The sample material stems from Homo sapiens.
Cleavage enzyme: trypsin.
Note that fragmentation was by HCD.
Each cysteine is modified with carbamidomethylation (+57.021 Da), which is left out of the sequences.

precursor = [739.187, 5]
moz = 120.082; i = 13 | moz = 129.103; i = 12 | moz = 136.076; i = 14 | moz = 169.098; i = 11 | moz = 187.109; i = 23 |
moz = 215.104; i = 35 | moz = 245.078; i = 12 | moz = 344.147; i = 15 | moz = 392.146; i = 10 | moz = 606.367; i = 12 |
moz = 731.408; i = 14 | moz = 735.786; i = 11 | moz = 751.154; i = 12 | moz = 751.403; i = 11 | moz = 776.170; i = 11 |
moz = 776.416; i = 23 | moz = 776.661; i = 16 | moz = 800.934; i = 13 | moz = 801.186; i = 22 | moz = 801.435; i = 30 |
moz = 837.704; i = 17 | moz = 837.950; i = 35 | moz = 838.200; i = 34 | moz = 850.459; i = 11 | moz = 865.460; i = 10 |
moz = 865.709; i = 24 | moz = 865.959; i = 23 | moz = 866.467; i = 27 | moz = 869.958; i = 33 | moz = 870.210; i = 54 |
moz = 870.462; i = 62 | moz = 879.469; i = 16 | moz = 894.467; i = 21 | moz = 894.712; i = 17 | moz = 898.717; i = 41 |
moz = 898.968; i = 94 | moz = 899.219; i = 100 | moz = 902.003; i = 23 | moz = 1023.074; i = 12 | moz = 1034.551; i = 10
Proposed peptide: VDEFVTHNLSFDEINKAFELMHSGKSIRTVVK selected as M+1 (prob. 0.90)
Modifications: none | Molecular formula: C165H260N44O50S | Calculated mass: 3689.8876 Da | Intensity explained: 23% | Bonds covered: 9 of 31 | Protein: Alcohol dehydrogenase class-3 (ADH5, P11766) | Residues: 342-373 | Organism: Homo sapiens | Precursor neutral mass: 3690.899 Da (M+1 peak)
Annotated peaks:
ion	m/z
y11++	606.367
y16++	902.003
y18++	1023.074
y21+++	801.435
y22+++	850.459
y23+++	879.469
y27+++	1034.551
b2	215.104
b3	344.147
y1-H2O	129.103
a2	187.109
int DEF	392.146
immonium F	120.082